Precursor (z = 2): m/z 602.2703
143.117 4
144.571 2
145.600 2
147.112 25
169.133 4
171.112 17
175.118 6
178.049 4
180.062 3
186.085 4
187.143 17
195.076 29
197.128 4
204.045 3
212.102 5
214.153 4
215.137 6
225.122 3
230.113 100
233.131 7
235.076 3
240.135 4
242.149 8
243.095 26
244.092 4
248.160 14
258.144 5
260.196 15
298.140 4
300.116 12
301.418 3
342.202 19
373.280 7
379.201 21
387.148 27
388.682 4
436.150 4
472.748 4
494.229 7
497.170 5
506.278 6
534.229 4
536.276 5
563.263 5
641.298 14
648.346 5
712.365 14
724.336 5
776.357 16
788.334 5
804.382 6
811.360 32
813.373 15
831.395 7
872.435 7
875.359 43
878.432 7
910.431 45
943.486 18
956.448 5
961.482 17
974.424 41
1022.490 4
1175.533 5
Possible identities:
* TQVSM(+15.99)FDMTK, probability 99%
Modified residues: oxidation on M5 | Formula: C50H82N12O18S2 | Calculated mass: 1202.5311 Da | Mass error: -4.2 ppm | Intensity explained: 47% | Bond coverage: 8 of 9 | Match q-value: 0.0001 | Measured neutral mass: 1202.526 Da | Order not fixed by the main ion series: T1-Q2
What each peak is: {"y1": 147.112, "y2": 248.160, "y3": 379.201, "y4": 494.229, "y5": 641.298, "y6": 788.334, "y7": 875.359, "y8": 974.424, "b2": 230.113, "y6-CH4SO": 724.336, "y7-CH4SO": 811.360, "y8-CH4SO": 910.431, "b2-H2O": 212.102, "internal-SM(+15.99)FD": 497.170}

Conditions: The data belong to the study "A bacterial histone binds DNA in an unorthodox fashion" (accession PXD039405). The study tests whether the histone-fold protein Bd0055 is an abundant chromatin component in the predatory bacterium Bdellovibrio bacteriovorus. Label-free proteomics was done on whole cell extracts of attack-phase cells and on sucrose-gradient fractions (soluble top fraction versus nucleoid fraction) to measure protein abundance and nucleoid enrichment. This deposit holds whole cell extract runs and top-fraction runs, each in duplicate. Recorded for this sample: organism: Bdellovibrio bacteriovorus; material: cells; extract: whole cell extract; method: Q Exactive, HCD, 120 min gradient. Digest: trypsin. Frag. method: HCD.